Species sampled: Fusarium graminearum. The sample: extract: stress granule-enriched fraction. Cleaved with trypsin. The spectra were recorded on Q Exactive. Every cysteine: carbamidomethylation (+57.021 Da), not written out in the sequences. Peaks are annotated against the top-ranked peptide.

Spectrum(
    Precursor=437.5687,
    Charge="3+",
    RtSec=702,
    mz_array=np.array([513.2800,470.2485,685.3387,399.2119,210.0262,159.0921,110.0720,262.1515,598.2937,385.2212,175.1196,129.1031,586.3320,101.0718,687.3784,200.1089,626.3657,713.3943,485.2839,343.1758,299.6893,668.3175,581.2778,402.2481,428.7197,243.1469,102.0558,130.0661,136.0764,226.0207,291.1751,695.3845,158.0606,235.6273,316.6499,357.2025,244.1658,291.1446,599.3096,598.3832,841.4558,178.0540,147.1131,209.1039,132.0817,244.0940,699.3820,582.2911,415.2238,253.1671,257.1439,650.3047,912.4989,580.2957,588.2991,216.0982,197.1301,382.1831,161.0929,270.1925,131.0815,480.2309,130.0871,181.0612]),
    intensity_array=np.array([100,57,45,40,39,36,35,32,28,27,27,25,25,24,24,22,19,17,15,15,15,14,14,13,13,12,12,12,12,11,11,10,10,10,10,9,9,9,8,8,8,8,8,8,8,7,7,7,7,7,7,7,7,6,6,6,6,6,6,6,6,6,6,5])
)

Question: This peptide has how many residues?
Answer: 11 residues in total.

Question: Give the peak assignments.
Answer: y1 +R 175.1196, y2 +S 262.1515, y3 +H 399.2119, y3^2+ 200.1089, y4 +A 470.2485, y4^2+ 235.6273, y6 +SQ 685.3387, y6^2+ 343.1758, y10^2+ 599.3096, b2 +LR 270.1925, b3 +D 385.2212, b4 +Q 513.2800, b4^2+ 257.1439, b5 +I 626.3657, b6 +S 713.3943, b6^2+ 357.2025, b7 +Q 841.4558, b8 +A 912.4989, y3-NH3 382.1831, y5-H2O 580.2957, y5-NH3 581.2778, y5-NH3^2+ 291.1446, y6-NH3 668.3175, b2-NH3 253.1671, b6-H2O 695.3845, a4 485.2839, internal-AH 209.1039, internal-SQ 216.0982, internal-DQ 244.0940, imm(Q) 101.0718, imm(H) 110.0720

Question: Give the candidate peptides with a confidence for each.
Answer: LRDQISQAHSR
Estimated confidence: very strong

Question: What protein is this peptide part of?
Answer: Cyanate hydratase (cyn1, A0A9N8RH28, Gibberella zeae), residues 279 to 289.

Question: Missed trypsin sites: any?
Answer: 1 in total, after R2.

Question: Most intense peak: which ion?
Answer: m/z 513.2800: b4, the first 4 residues (LRDQ), charge 1+.